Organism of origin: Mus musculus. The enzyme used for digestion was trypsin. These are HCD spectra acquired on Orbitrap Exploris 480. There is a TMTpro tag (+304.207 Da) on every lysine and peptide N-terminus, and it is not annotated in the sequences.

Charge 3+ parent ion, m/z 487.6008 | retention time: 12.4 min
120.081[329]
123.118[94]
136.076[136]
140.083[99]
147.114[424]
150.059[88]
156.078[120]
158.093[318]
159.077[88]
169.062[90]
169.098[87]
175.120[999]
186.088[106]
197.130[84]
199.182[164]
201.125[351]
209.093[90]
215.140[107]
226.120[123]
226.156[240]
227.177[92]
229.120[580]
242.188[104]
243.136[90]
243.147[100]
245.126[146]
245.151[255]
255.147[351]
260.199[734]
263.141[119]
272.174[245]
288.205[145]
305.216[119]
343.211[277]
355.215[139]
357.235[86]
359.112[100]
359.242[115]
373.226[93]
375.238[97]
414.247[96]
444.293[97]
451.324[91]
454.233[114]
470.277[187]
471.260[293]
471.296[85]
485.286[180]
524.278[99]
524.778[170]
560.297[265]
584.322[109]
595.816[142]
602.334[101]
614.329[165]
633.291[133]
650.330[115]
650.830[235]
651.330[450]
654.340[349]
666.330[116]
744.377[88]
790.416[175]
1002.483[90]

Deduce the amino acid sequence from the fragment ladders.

The precursor's neutral mass is 1459.781 Da, given m/z 487.6008 and charge 3+.

Starting from water plus a proton (19.018), the y series reads from the C-terminus:
y1 175.120: +156.102 = R
y2 272.174: +97.054 = P
y3 343.211: +71.037 = A
y4 414.247: +71.036 = A
y5 485.286: +71.039 = A
y6 614.329: +129.043 = E
From the last y ion to the intact peptide (MH+): 846.46 = residues not identified by this step

Putting the steps together: [846.46]EAAAPR. This is not a full sequence.

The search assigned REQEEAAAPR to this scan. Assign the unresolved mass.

- (tmtpro)-REQE: calculated 846.452, observed 846.46
Peptide mass: 1459.770 Da (calculated).

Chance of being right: 0.99
Peak identities: y(1)-NH3 (158.093) | y(1) (175.120) | y(5)^2 (243.147) | y(2)-NH3 (255.147) | y(2) (272.174) | cleaved tag (305.216) | y(3) (343.211) | y(4) (414.247) | y(5) (485.286) | b(6)^2 (524.278) | y(6) (614.329)